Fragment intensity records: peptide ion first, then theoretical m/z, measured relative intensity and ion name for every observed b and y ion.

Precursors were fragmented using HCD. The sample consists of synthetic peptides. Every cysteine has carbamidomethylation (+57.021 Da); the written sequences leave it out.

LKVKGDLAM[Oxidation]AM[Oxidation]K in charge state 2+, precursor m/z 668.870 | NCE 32
147.1128 21 y1
242.1863 100 b2
294.1482 18 y2
341.2547 81 b3
365.1853 12 y3
469.3497 18 b4
498.7463 25 y9++
512.2207 13 y4
522.2995 14 b10++
548.2805 26 y10++
583.2578 7 y5
595.8172 5 b11++
612.3279 29 y11++
641.3981 16 b6
696.3419 9 y6
754.4822 7 b7
811.3688 6 y7
825.5193 16 b8
996.4853 47 y9
1043.5918 5 b10
1095.5537 33 y10
1190.6272 8 b11

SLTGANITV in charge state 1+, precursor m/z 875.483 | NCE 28
201.1234 7 b2
219.1339 10 y2
302.1711 8 b3
332.2180 2 y3
359.1925 5 b4
430.2296 24 b5
446.2609 6 y4
517.2980 1 y5
544.2725 56 b6
574.3195 2 y6
657.3566 100 b7
675.3672 11 y7
758.4043 16 b8
788.4512 1 y8

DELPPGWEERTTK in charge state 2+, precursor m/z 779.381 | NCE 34
147.1128 8 y1
245.0768 40 b2
248.1605 1 y2
349.2082 1 y3
358.1609 5 b3
455.2137 2 b4
475.2405 1 y7++
503.7513 3 y8++
505.3093 3 y4
552.2776 35 y9++
600.8040 100 y10++
634.3519 4 y5
657.3461 3 y11++
721.8674 1 y12++
763.3945 4 y6
949.4738 3 y7
1006.4952 7 y8
1103.5480 22 y9
1200.6007 17 y10

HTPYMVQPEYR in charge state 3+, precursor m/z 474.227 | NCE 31
175.1190 9 y1
239.1139 26 b2
250.1186 1 b4++
282.6425 15 y4++
315.6389 1 b5++
338.1823 32 y2
365.1731 1 b6++
467.2249 8 y3
499.2299 30 b4
564.2776 100 y4
630.2704 36 b5
692.3362 18 y5
729.3389 7 b6
791.4046 6 y6
857.3975 1 b7

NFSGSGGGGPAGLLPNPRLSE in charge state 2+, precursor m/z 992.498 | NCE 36
148.0604 1 y1
262.1186 19 b2
349.1506 4 b3
406.1721 1 b4
493.2041 1 b5
504.2776 2 y4
548.3115 1 y10++
550.2256 1 b6
601.3304 33 y5
607.2471 1 b7
632.3564 1 y12++
664.2686 1 b8
715.3734 6 y6
721.2900 1 b9
812.4261 100 y7
889.3799 1 b11
925.5101 29 y8
946.4013 1 b12
1038.5942 7 y9
1059.4854 1 b13
1095.6157 20 y10
1166.6528 4 y11
1172.5695 1 b14
1263.7056 17 y12
1320.7271 9 y13
1377.7485 7 y14
1434.7699 6 y15
1491.7914 9 y16
1578.8235 4 y17
1635.8448 5 y18
1636.8190 5 b18
1722.8770 4 y19

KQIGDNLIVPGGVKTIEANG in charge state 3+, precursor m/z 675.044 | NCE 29
190.0822 15 y2
261.1194 4 y3
328.6718 4 b6++
385.2138 11 b7++
441.7558 7 b8++
521.7800 50 y11++
542.2933 5 b5
571.3142 8 y12++
656.3362 31 b6
732.3887 6 y7
769.4203 93 b7
831.4570 5 y8
882.5043 79 b8
888.4785 7 y9
945.5000 10 y10
981.5728 59 b9
1042.5527 100 y11
1141.6212 6 y12

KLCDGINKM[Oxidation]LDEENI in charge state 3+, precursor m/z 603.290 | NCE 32
132.1019 100 y1
242.1863 21 b2
246.1448 43 y2
259.1256 2 b4++
287.6363 2 b5++
402.2169 18 b3
465.2473 3 b8++
517.2439 44 b4
538.7650 13 b9++
574.2654 43 b5
595.3070 33 b10++
652.8205 72 b11++
687.3494 47 b6
717.3418 32 b12++
732.3410 4 y6
781.8631 20 b13++
801.3923 21 b7
838.8846 24 b14++
840.3844 22 y14++
929.4873 22 b8
1076.5227 3 b9

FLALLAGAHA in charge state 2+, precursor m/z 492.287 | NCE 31
227.1139 57 y2
261.1598 66 b2
270.1505 1 y6++
298.1510 10 y3
326.6925 1 y7++
332.1969 41 b3
355.1725 27 y4
426.2096 43 y5
445.2809 6 b4
539.2936 47 y6
652.3777 37 y7
723.4148 100 y8
836.4988 10 y9

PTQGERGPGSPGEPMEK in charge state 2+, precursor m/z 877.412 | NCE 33
147.1128 4 y1
276.1554 19 y2
504.2487 100 y4
625.7916 17 b13++
669.3315 6 b6
674.3180 11 b14++
726.3529 4 b7
778.3621 6 y15++
787.3655 30 y7
804.3596 14 b16++
880.4272 5 b9
931.4189 5 y9
967.4592 36 b10
1028.4717 4 y10
1241.5942 4 y12
1250.5760 83 b13

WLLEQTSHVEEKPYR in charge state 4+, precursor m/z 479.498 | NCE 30
175.1190 13 y1
218.1212 20 y3++
300.1707 16 b2
338.1823 6 y2
346.6899 5 y5++
415.8789 5 y10+++
435.2350 55 y3
460.7455 11 y7++
501.5793 15 y12+++
529.2749 20 y8++
539.2740 30 y13+++
563.3300 12 y4
572.7909 25 y9++
576.9687 14 y14+++
623.3148 47 y10++
687.3441 50 y11++
692.3726 13 y5
751.8654 100 y12++
808.4073 21 y13++
821.4152 21 y6
920.4836 10 y7

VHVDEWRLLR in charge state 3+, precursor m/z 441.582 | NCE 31
119.0709 1 b2++
175.1190 14 y1
226.1186 2 b4++
237.1346 29 b2
288.2030 2 y2
336.2030 3 b3
372.2374 34 y5++
401.2871 3 y3
436.7587 21 y6++
451.2299 1 b4
494.2722 22 y7++
543.8063 100 y8++
580.2725 2 b5
612.3358 19 y9++

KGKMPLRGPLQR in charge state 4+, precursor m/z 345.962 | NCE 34
175.1190 86 y1
186.1237 11 b2
257.1608 1 y4++
303.1775 19 y2
312.8628 9 y8+++
314.2187 8 b3
363.7221 14 y6++
399.2412 14 y10+++
416.2616 7 y3
420.2641 35 y7++
434.7629 3 b8++
468.7905 100 y8++
513.3143 3 y4
534.3108 12 y9++
570.3358 11 y5

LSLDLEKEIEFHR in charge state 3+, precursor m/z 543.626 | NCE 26
175.1190 6 y1
201.1234 27 b2
230.1268 3 y3++
312.1779 1 y2
351.1901 3 y5++
429.2344 4 b4
459.2463 11 y3
464.7529 1 b8++
479.7589 4 y7++
588.2889 12 y4
600.8222 15 y9++
658.3357 43 y10++
659.3505 14 b11++
701.3729 6 y5
714.8777 81 y11++
758.3937 100 y12++
830.4155 7 y6
928.4986 6 b8
958.5105 3 y7
1041.5826 1 b9